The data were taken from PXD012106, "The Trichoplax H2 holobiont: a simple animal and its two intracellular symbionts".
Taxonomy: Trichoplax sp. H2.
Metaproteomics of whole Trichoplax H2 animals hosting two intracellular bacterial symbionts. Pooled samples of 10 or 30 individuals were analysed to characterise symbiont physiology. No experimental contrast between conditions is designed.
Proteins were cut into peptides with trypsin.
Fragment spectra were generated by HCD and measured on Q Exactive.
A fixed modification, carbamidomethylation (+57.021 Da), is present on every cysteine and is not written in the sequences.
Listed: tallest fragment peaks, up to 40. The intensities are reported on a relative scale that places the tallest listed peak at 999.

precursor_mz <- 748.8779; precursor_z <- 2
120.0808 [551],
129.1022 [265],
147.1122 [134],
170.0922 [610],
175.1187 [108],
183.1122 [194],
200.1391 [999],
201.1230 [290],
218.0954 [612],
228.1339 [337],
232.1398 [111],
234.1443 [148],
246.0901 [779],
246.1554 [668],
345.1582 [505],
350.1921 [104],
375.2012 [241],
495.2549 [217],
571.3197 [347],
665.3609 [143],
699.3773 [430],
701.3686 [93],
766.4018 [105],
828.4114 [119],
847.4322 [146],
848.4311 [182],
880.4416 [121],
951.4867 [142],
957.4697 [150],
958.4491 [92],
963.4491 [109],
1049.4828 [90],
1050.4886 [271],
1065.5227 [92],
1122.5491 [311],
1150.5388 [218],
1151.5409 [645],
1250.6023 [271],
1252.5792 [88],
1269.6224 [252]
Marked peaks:
m/z 147.1122: y1 +K
m/z 234.1443: y2 +S
m/z 495.2549: y4 +NF
m/z 665.3609: y6 +GI
m/z 766.4018: y7 +T
m/z 880.4416: y8 +N
m/z 951.4867: y9 +A
m/z 1065.5227: y10 +N
m/z 1122.5491: y11 +G
m/z 1269.6224: y12 +F
m/z 228.1339: b2 +NL
m/z 375.2012: b3 +F
m/z 129.1022: y1-H2O
m/z 200.1391: a2
m/z 120.0808: imm(F)
ID: NLFGNANTGINFSK [very strong]
Mods: none; Theoretical neutral mass: 1495.7419 Da; Cleavages seen: 10 of 13; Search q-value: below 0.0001; Neutral mass: 1495.741 Da
Likely interfering peptide: NMVTSDFEPLDAR, 2+, precursor 747.85. Ions: y1 175.1187, b2 246.0901, y2 246.1554, b3 345.1582, y5 571.3197, y7 847.4322, y9 1049.4828, y10 1150.5388